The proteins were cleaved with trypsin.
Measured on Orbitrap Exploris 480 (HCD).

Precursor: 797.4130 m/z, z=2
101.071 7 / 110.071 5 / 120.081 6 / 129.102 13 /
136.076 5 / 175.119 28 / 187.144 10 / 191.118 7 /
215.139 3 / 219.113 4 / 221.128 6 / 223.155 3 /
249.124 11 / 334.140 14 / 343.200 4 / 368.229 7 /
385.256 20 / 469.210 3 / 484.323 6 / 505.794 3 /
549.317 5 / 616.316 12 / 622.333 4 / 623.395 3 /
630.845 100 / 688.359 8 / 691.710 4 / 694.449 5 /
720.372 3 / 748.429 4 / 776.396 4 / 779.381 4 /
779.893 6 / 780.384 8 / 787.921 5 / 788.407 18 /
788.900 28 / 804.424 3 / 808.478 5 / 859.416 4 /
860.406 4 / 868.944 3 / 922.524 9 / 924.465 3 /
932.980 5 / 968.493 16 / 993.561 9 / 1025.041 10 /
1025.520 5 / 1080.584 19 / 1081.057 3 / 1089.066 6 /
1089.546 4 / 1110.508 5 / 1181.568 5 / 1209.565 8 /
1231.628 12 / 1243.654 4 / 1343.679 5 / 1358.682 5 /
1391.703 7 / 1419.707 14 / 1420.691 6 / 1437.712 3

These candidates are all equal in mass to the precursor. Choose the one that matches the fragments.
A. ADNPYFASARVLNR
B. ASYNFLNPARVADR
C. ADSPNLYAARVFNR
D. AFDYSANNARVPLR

It's D: AFDYSANNARVPLR.

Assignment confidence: high
Assignments:
| m/z | ion |
|---|---|
| 120.081 | imm(F) |
| 136.076 | imm(Y) |
| 175.119 | y1 |
| 191.118 | a2 |
| 219.113 | b2 |
| 334.140 | b3 |
| 368.229 | y3-NH3 |
| 385.256 | y3 |
| 484.323 | y4 |
| 505.794 | y9(2+) |
| 549.317 | y10(2+) |
| 622.333 | y11-NH3(2+) |
| 623.395 | y5-NH3 |
| 630.845 | y11(2+) |
| 688.359 | y12(2+) |
| 788.407 | p-H2O(2+) |
| 788.900 | p-NH3(2+) |
| 808.478 | y7-NH3 |
| 922.524 | y8-NH3 |
| 993.561 | y9-NH3 |
| 1080.584 | y10-NH3 |
| 1110.508 | b10 |
| 1181.568 | a11 |
| 1209.565 | b11 |
| 1243.654 | y11-NH3 |
| 1358.682 | y12-NH3 |
| 1391.703 | a13 |
| 1419.707 | b13 |